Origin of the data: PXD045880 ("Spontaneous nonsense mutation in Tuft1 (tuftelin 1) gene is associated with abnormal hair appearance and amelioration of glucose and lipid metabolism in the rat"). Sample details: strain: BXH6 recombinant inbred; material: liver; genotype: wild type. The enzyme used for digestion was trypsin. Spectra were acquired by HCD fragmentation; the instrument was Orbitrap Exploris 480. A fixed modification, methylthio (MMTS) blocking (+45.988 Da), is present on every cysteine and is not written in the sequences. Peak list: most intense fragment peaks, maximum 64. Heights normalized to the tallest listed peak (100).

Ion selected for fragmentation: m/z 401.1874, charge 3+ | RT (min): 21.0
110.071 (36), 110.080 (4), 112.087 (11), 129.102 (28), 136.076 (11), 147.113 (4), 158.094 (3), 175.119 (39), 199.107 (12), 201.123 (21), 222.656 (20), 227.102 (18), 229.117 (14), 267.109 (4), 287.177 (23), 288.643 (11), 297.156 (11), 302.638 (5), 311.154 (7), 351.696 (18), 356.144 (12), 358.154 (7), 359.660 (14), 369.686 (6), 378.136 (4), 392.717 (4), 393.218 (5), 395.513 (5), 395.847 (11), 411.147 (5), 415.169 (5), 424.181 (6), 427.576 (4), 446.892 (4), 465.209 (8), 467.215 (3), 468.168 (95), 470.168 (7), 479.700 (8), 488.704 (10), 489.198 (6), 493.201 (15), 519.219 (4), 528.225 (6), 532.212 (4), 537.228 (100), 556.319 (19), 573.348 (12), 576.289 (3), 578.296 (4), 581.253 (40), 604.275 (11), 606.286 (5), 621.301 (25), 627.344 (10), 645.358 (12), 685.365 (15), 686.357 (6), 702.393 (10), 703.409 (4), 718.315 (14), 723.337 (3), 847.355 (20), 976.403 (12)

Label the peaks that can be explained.
* 175.119 = y_1 +R
* 411.147 = y_3 +SC
* 468.168 = y_4 +G
* 581.253 = y_5 +I
* 718.315 = y_6 +H
* 359.660 = y_6^2
* 847.355 = y_7 +E
* 424.181 = y_7^2
* 976.403 = y_8 +E
* 488.704 = y_8^2
* 537.228 = y_9^2 +P
* 621.301 = b_5
* 311.154 = b_5^2
* 158.094 = y_1-NH3
* 415.169 = y_7-H2O^2
* 479.700 = y_8-H2O^2
* 528.225 = y_9-H2O^2
* 467.215 = b_4-NH3
* 604.275 = b_5-NH3
* 302.638 = b_5-NH3^2
* 395.513 = p-NH3^3
* 199.107 = int PE-CO
* 227.102 = int PE
* 267.109 = int EH
* 356.144 = int PEE
* 493.201 = int PEEH
* 606.286 = int PEEHI
* 110.071 = imm H
* 112.087 = imm R-NH3

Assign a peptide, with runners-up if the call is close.
KPEEHIGSCR
Reliability: 99%

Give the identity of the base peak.
The peak at m/z 537.228 belongs to y_9^2, i.e. the last 9 residues (PEEHIGSCR), charge 2+.